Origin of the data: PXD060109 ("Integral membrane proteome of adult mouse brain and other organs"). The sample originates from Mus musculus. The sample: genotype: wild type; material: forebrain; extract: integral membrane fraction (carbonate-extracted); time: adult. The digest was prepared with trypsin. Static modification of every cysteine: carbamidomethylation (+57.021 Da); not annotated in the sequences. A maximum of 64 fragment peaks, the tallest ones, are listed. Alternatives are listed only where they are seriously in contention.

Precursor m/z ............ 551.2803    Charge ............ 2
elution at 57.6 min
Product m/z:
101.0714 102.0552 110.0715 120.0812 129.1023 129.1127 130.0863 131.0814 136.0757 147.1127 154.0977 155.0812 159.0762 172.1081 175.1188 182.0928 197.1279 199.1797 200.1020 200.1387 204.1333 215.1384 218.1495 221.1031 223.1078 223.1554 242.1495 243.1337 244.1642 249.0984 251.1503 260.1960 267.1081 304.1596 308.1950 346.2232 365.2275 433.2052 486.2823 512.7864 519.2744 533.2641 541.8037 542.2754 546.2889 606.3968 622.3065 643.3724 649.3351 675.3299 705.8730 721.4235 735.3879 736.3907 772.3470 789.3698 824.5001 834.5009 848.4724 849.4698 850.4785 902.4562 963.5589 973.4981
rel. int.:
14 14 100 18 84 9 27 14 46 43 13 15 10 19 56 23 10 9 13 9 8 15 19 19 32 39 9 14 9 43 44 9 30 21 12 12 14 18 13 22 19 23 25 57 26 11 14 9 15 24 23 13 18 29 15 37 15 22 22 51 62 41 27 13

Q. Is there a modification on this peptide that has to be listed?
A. Yes, record formylation on T8.

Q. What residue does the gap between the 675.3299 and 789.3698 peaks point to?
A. The spacing of 114.0399 matches asparagine (N), whose residue mass is 114.0429.

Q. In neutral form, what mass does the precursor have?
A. Mass (neutral) 1100.546 Da, computed as (m/z − 1.00728) × 2.

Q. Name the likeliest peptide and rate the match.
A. QALNEIET(+27.99)R, 0.90

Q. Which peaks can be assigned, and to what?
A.
  175.12 y(1)
  304.16 y(2)
  433.21 y(3)
  546.29 y(4)
  675.33 y(5)
  789.37 y(6)
  902.46 y(7)
  973.50 y(8)
  200.10 b(2)
  772.35 y(6)-NH3
  182.09 b(2)-H2O
  101.07 a(1)
  172.11 a(2)
  542.28 precursor-H2O(2+)
  102.06 E immonium
  129.11 R immonium

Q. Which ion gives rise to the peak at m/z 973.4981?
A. At m/z 973.4981: y(8), corresponding to the last 8 residues (ALNEIETR), charge 1+.